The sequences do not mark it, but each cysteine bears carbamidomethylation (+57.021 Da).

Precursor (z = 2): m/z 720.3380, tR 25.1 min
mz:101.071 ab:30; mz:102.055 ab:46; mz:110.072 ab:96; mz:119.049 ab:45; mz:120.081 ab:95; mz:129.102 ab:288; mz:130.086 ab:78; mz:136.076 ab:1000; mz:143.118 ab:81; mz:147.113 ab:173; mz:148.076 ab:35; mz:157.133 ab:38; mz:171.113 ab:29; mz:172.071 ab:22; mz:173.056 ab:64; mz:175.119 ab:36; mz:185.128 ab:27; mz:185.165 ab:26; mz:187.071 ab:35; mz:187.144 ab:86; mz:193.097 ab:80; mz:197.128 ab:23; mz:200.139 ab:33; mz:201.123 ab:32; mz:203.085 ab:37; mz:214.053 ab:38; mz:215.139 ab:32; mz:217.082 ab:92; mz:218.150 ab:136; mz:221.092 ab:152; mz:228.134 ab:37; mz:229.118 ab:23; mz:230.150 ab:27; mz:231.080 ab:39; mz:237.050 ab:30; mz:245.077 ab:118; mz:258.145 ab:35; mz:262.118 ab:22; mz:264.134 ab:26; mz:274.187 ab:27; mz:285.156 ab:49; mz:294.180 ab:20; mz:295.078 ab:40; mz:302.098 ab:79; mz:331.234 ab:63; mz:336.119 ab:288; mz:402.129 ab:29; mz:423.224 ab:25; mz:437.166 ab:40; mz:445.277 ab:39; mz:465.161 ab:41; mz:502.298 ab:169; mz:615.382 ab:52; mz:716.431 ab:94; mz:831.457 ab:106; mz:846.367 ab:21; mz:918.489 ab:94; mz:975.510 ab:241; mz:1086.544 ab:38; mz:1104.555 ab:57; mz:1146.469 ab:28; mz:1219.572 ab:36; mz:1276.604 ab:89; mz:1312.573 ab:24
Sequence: YGDEGSN(deam)TLGNIAK
Confidence: confident
PTMs: deamidation on N7
Theoretical neutral mass: 1438.6576 Da
Precursor error: +2.7 ppm
Protein: Phosphopentomutase (deoB, A3DD83)
Residues: 23-36
Organism: Acetivibrio thermocellus
Measured neutral mass: 1438.661 Da
Stretches of unproven order: none
Annotated peaks: y1 147.113, y2 218.150, y3 331.234, y4 445.277, y5 502.298, y6 615.382, y7 716.431, y8 831.457, y9 918.489, y10 975.510, y11 1104.555, y12 1219.572, y13 1276.604, b2 221.092, b3 336.119, b4 465.161, y1-H2O 129.102, y1-NH3 130.086, y2-H2O 200.139, y2-NH3 201.123, y11-H2O 1086.544, a2 193.097, a4 437.166, int. LG-CO 143.118, int. IA-CO 157.133, int. LG 171.113, int. GN 172.071, int. GD 173.056, int. IA 185.128, int. EG 187.071, int. TL-CO 187.144, int. TL-H2O 197.128, int. TL 215.139, int. N(deam)T 217.082, int. NI 228.134, int. DE 245.077, int. LGN 285.156, int. GDE 302.098, immonium E 102.055, immonium Y 136.076

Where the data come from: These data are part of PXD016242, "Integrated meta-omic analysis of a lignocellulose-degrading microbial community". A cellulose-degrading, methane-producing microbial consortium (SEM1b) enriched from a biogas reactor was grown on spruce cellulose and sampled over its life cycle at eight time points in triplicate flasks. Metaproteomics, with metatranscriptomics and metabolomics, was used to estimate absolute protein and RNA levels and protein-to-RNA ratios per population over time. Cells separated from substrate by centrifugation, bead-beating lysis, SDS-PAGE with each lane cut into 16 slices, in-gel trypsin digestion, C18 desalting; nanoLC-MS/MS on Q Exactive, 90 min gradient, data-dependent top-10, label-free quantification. Experimental condition: organism: SEM1b microbial consortium (Ruminiclostridium thermocellum, Coprothermobacter proteolyticus, Methanothermobacter thermautotrophicus and others); material: cells from culture; medium: spruce cellulose medium; time: 23 h. Protease used: trypsin. The instrument in this experiment was Q Exactive; ions were fragmented by HCD.